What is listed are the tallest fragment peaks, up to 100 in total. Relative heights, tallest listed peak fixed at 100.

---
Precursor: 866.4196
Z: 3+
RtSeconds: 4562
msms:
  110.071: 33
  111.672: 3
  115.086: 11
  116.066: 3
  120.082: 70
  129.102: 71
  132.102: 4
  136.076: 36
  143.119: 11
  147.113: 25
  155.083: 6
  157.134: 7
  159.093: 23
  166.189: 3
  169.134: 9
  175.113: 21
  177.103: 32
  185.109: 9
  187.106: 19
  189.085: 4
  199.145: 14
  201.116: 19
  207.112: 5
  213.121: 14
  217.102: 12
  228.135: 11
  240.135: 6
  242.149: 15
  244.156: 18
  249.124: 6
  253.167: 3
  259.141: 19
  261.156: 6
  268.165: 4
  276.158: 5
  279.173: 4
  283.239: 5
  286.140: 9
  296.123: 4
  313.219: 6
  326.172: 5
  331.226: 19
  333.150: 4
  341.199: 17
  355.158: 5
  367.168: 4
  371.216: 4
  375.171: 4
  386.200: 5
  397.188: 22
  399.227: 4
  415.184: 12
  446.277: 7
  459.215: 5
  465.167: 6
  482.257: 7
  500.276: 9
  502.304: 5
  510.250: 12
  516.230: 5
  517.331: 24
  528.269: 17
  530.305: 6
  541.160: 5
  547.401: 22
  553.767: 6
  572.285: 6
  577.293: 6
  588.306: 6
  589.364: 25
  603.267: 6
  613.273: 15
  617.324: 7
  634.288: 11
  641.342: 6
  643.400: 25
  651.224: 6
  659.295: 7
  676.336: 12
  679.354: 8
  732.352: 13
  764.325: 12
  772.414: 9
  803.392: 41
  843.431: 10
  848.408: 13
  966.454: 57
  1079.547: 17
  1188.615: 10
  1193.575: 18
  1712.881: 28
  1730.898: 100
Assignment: ELDGLITDTM[Oxidation]GELNIYADDLQNK
Certainty: 99%
Also possible: none
Intensity explained: 28%; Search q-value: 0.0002
Fragment assignments:
129.102,y1-H2O
136.076,immonium Y
147.113,y1
261.156,y2
286.140,internal LDG
399.227,internal LDGL
415.184,b4
465.167,internal TDTM[Oxidation]
502.304,y4
510.250,b5-H2O
528.269,b5
617.324,y5
641.342,b6
732.352,y6
803.392,y7
966.454,y8
1079.547,y9
1193.575,y10

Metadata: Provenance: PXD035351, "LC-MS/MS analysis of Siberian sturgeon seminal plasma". Organism(s): Acipenser baerii. Sample details: material: seminal plasma; treatment: LH-RH injection. The protease here was trypsin. Spectra from Orbitrap Exploris 480.